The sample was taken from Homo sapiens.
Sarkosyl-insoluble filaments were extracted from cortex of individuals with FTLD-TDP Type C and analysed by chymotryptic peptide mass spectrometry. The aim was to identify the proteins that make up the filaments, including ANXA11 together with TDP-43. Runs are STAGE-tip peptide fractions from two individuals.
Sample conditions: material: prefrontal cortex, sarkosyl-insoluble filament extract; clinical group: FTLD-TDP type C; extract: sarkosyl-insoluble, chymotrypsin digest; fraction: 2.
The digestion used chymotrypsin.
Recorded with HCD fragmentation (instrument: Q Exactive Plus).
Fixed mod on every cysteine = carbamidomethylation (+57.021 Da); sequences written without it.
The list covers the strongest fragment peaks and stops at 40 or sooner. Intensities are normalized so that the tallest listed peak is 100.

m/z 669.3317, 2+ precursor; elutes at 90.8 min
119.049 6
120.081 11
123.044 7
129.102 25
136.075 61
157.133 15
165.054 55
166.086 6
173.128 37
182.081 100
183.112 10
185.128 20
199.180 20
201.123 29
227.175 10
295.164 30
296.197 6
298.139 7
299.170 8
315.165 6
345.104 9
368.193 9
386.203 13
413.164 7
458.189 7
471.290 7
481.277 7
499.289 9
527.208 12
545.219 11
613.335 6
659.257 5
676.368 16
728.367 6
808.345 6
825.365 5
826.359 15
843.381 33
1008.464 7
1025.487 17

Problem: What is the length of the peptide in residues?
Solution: 12 residues in total.

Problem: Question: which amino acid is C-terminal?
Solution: Tyrosine, symbol Y.

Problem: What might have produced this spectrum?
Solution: IANSLNDDISLY (0.99)

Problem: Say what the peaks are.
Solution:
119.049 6 ?
120.081 11 ?
123.044 7 ?
129.102 25 ?
136.075 61 Imm-Y
157.133 15 a2
165.054 55 ?
166.086 6 ?
173.128 37 internal SL-CO
182.081 100 y1
183.112 10 internal SL-H2O
185.128 20 b2
199.180 20 ?
201.123 29 internal SL
227.175 10 ?
295.164 30 y2
296.197 6 ?
298.139 7 ?
299.170 8 b3
315.165 6 internal NSL
345.104 9 internal NDD
368.193 9 b4-H2O
386.203 13 b4
413.164 7 ?
458.189 7 internal LNDD
471.290 7 a5
481.277 7 b5-H2O
499.289 9 b5
527.208 12 ?
545.219 11 ?
613.335 6 b6
659.257 5 ?
676.368 16 ?
728.367 6 ?
808.345 6 ?
825.365 5 b8-H2O
826.359 15 b8-NH3
843.381 33 b8
1008.464 7 ?
1025.487 17 b10-H2O

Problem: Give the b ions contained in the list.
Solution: b2, b3, b4, b5, b6 and b8.

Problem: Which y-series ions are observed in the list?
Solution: y1 and y2.

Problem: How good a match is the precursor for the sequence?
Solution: The mass error is -1.7 ppm, as the calculated m/z is 669.3328.